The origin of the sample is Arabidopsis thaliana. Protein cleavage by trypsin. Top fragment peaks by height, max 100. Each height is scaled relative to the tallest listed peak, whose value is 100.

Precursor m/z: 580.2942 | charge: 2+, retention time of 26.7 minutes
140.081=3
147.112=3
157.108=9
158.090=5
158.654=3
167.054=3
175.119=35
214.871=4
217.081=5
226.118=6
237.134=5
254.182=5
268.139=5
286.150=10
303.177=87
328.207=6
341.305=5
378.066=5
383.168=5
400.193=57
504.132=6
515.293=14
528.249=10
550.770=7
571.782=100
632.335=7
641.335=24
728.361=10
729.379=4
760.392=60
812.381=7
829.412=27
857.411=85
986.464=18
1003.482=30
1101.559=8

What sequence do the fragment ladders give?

The precursor sits at m/z 580.2942 with charge 2+, so the neutral mass is 1158.574 Da.

From the C-terminus, the y series, with water plus one proton (19.018) as its origin:
y1 175.119: +156.101 = R
y2 303.177: +128.058 = Q
y? 632.335: +329.158 = an unresolved gap
y? 760.392: +128.057 = Q
y? 1003.482: +243.090 = a mass that would fit D + Q, or E + N, or G + W
The whole peptide (MH+) lies 156.10 above the last y ion, matching R

b ladder (N-terminus first), start = proton (1.007):
b? 400.193: +399.186 = an unresolved gap
b? 528.249: +128.056 = Q
b? 641.335: +113.086 = L/I
b? 728.361: +87.026 = S
b? 857.411: +129.050 = E
Mass difference, last b ion to MH+ minus H2O: 284.16 = a mass that would fit Q + R

Putting the steps together: R[243.090]QLSEQR. This is not a full sequence. L = Leu or Ile.

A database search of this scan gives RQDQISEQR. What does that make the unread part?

243.090: QD, 243.086 by calculation
Calculated mass 1158.574 Da; observed 1158.574 Da.

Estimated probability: 99%
Interpreted peaks: y1-18 = 157.108, y1-17 = 158.090, y1 = 175.119, int SE = 217.081, b2-17 = 268.139, y2-17 = 286.150, y2 = 303.177, b3-17 = 383.168, b3 = 400.193, b4 = 528.249, precursor-17^2 = 571.782, y5 = 632.335, b5 = 641.335, b6 = 728.361, y6 = 760.392, a7 = 829.412, b7 = 857.411, y8 = 1003.482